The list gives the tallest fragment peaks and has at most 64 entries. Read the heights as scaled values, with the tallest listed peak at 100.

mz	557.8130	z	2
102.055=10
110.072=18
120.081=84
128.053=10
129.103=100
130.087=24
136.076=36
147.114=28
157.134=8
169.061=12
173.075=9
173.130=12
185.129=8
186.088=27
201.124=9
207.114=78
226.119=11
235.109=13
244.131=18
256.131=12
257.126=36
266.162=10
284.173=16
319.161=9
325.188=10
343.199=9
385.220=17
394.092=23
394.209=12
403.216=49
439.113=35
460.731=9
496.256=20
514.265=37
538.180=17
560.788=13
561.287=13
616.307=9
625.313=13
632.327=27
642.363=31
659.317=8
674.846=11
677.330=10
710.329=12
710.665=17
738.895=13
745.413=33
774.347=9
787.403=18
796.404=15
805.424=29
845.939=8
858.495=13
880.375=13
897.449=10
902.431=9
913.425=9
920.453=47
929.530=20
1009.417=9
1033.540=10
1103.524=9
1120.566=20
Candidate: GQAIIAEIDGK
Estimated confidence: 99%
Calculated mass: 1113.6030 Da
Organism: Acididesulfobacillus acetoxydans
Precursor neutral mass: 1113.611 Da
Labelled peaks: y1 (147.11), y3 (319.16), y5 (561.29), y6 (632.33), y7 (745.41), y8 (858.50), y9 (929.53), b2 (186.09), b3 (257.13), y1-H2O (129.10), y1-NH3 (130.09), b2-NH3 (169.06), Imm-E (102.06)

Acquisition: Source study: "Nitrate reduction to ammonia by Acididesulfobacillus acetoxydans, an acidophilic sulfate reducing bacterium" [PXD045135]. Sample: Acididesulfobacillus acetoxydans. Conditions of this sample: strain: DSM 29876; material: cells; medium: anoxic basal medium with glycerol and yeast extract; time: mid-exponential phase; treatment: nitrate as electron acceptor (20 mM nitrate). The proteins underwent trypsin digestion. Run on Orbitrap Exploris 480, fragmented with HCD.